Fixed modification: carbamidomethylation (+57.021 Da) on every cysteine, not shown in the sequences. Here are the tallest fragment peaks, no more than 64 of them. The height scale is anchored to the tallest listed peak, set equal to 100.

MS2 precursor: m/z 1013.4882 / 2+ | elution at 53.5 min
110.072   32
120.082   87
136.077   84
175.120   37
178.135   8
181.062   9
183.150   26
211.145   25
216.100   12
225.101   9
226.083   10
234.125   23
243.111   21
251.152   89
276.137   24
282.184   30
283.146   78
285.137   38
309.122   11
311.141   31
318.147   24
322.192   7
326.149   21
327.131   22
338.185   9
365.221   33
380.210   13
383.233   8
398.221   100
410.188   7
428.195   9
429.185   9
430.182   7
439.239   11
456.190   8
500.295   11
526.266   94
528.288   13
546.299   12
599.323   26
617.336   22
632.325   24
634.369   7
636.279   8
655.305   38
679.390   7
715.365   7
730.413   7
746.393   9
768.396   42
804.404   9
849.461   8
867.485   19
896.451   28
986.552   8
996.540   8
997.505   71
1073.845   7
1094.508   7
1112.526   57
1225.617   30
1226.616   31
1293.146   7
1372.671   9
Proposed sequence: YFQNTFLDTQLESTYR (0.99)
PTMs: none
Molecular formula: C92H132N22O30
Precursor error: +6.8 ppm
Cleavages seen: 12 of 15
Species: Homo sapiens
Measured neutral mass: 2024.962 Da
Order not fixed by the main ion series: Y1-F2, Q3-T5
Fragment assignments:
120.082,imm(F)
136.077,imm(Y)
175.120,y1
216.100,internal-NT
243.111,internal-QN
276.137,internal-FQ
283.146,a2
311.141,b2
338.185,y2
439.239,y3
526.266,y4
636.279,b5-H2O
655.305,y5
768.396,y6
896.451,y7
997.505,y8
1094.508,y9-H2O
1112.526,y9
1225.617,y10
1226.616,y10 isotope
1372.671,y11

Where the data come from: Sample organism: Homo sapiens. The fragmentation method was HCD.